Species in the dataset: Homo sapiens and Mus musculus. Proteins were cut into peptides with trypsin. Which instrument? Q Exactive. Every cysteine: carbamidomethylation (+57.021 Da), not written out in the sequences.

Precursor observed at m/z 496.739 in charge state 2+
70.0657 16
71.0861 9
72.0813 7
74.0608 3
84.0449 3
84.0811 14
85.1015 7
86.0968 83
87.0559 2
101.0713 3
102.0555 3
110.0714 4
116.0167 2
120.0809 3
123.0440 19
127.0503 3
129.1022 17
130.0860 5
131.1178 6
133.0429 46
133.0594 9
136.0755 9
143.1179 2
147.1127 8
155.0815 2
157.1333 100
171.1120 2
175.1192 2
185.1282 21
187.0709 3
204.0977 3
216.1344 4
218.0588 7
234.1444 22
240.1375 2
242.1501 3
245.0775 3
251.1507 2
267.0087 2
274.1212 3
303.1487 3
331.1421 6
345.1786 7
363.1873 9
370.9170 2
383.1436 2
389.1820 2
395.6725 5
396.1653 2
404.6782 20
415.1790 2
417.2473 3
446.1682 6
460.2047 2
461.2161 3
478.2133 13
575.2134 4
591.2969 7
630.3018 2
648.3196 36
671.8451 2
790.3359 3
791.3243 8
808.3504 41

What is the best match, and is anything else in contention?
{"ALCGLDESK": "99%"}

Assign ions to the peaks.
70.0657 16 n/a
71.0861 9 n/a
72.0813 7 n/a
74.0608 3 n/a
84.0449 3 imm. E-H2O
84.0811 14 imm. K-NH3
85.1015 7 n/a
86.0968 83 imm. L/I
87.0559 2 n/a
101.0713 3 n/a
102.0555 3 imm. E
110.0714 4 n/a
116.0167 2 n/a
120.0809 3 n/a
123.0440 19 n/a
127.0503 3 n/a
129.1022 17 y1-H2O
130.0860 5 y1-NH3
131.1178 6 n/a
133.0429 46 imm. C(cam)
133.0594 9 n/a
136.0755 9 n/a
143.1179 2 internal GL-CO
147.1127 8 y1
155.0815 2 n/a
157.1333 100 a2
171.1120 2 internal GL
175.1192 2 n/a
185.1282 21 b2
187.0709 3 n/a
204.0977 3 n/a
216.1344 4 y2-H2O
218.0588 7 internal CG
234.1444 22 y2
240.1375 2 n/a
242.1501 3 n/a
245.0775 3 internal DE
251.1507 2 n/a
267.0087 2 n/a
274.1212 3 internal LC
303.1487 3 n/a
331.1421 6 internal LCG
345.1786 7 y3-H2O
363.1873 9 y3
370.9170 2 n/a
383.1436 2 n/a
389.1820 2 n/a
395.6725 5 y7-H2O++
396.1653 2 y7-NH3++
404.6782 20 y7++
415.1790 2 internal GLDE
417.2473 3 n/a
446.1682 6 internal CGLD
460.2047 2 y4-H2O
461.2161 3 y8++
478.2133 13 y4
575.2134 4 n/a
591.2969 7 y5
630.3018 2 n/a
648.3196 36 y6
671.8451 2 n/a
790.3359 3 y7-H2O
791.3243 8 y7-NH3
808.3504 41 y7

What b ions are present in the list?
b2.

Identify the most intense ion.
The ion observed at m/z 157.1333 is a2. It represents the first 2 residues (AL), charge 1+, minus CO.

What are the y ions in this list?
y1, y2, y3, y4, y5, y6, y7 and y8.

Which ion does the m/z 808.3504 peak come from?
It is y7 at m/z 808.3504: the last 7 residues (CGLDESK), charge 1+.